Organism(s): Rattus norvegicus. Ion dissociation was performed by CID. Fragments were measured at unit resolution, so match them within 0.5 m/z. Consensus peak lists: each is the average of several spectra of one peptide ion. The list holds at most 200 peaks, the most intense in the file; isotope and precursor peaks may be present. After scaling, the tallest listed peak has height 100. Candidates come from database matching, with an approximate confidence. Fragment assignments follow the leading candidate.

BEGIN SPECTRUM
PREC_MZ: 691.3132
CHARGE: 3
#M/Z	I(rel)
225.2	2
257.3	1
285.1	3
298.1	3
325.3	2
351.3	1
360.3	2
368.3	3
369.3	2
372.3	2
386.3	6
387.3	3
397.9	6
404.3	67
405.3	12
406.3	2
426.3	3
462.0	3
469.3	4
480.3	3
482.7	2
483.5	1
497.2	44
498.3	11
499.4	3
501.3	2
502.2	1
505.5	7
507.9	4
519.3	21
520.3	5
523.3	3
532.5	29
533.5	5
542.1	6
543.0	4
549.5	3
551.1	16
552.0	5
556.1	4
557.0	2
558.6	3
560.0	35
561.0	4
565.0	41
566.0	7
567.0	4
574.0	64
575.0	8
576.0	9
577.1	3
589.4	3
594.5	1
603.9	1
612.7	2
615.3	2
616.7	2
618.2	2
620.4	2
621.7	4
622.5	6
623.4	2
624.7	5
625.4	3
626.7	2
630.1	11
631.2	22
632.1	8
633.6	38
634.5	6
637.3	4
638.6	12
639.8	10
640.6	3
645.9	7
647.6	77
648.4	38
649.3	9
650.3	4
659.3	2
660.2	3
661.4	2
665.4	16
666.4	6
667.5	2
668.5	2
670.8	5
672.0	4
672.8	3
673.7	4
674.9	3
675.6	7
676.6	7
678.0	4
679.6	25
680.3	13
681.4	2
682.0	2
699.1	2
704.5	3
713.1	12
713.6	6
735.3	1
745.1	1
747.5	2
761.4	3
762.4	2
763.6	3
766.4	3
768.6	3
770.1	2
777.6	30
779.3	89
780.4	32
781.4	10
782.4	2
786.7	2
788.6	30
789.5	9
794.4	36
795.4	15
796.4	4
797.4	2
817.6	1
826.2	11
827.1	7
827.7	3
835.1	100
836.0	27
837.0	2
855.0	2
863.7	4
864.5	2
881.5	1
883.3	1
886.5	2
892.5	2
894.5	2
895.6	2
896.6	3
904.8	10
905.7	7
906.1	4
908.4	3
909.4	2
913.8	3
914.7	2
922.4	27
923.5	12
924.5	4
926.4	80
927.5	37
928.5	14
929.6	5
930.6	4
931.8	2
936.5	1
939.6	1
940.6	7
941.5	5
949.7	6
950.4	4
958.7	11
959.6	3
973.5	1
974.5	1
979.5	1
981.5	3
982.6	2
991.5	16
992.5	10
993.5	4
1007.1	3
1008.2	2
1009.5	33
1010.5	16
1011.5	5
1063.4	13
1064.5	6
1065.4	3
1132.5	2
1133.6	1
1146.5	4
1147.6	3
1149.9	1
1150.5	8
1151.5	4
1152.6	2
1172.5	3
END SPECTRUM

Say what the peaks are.
404.3 → y4
519.3 → y5 +D
779.3 → y7 +ME
926.4 → y8 +F
1063.4 → y9 +H
532.5 → y9^2
1150.5 → y10 +S
576.0 → y10^2
788.6 → y14^2
958.7 → y18^2
368.3 → b4
497.2 → b5 +E
665.4 → b7 +PA
794.4 → b8 +E
922.4 → b9 +Q
1009.5 → b10 +S
1146.5 → b11 +H
574.0 → b11^2
647.6 → b12^2 +F
713.1 → b13^2 +M
777.6 → b14^2 +E
835.1 → b15^2 +D
991.5 → b10-18
565.0 → b11-18^2
405.3 → y4+i
498.3 → b5+i
520.3 → y5+i
666.4 → b7+i
780.4 → y7+i
795.4 → b8+i
923.5 → b9+i
927.5 → y8+i
992.5 → b10-18+i
1010.5 → b10+i
1064.5 → y9+i
1147.6 → b11+i
1151.5 → y10+i

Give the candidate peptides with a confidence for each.
RGPGEPAEQSHFMEDGTAR
Estimated probability: 0.99

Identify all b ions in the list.
b4, b5, b7, b8, b9, b10, b11, b12, b13, b14 and b15.

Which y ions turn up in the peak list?
y4, y5, y7, y8, y9, y10, y14 and y18.

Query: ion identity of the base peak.
m/z 835.1 is due to b15^2, that is, the first 15 residues (RGPGEPAEQSHFMED), charge 2+.